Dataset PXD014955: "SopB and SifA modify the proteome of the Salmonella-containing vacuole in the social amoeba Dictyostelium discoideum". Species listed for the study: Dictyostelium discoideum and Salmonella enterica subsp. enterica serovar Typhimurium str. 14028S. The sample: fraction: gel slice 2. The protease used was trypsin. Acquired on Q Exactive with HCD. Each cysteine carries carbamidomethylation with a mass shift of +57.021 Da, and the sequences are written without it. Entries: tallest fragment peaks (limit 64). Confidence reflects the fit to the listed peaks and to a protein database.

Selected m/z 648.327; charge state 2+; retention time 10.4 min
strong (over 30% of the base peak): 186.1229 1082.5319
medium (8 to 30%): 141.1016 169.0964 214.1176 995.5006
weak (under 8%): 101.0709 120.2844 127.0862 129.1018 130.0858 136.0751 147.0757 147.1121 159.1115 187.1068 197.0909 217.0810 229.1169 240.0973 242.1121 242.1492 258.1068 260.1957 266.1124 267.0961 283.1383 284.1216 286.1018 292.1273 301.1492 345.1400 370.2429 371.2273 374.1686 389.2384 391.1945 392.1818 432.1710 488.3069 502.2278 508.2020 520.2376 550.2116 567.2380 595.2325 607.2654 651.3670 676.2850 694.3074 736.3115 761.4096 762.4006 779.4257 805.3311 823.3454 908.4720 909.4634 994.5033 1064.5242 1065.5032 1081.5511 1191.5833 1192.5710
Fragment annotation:
186.12: a2
1082.53: y9
214.12: b2
169.10: VS-H2O internal
995.50: y8
147.11: y1
389.24: y3
260.20: y2
488.31: y4
371.23: y3-H2O
651.37: y5
779.43: y6
129.10: y1-H2O
908.47: y7
301.15: b3
197.09: b2-NH3
432.17: SSEQ internal
130.09: y1-NH3
136.08: Imm-Y
1064.52: y9-H2O
762.40: y6-NH3
284.12: b3-NH3
258.11: EQ internal
345.14: SEQ internal
520.24: EQYV internal
391.19: QYV internal
187.11: VS internal
392.18: YVQ[Deamidated] internal
508.20: SEQY internal
240.10: EQ-H2O internal
283.14: b3-H2O
1065.50: y9-NH3
229.12: VQ[Deamidated] internal
101.07: Imm-Q
217.08: SE internal
292.13: QY internal
159.11: VS-CO internal
Top hit: NVSSEQYVQ[Deamidated]IK
Certainty: confident
PTMs: deamidation on Q9 | Matched intensity: 80% | Protein: Myosin-2 heavy chain (mhcA, P08799) | Protein's organism: Dictyostelium discoideum | Neutral mass: 1294.639 Da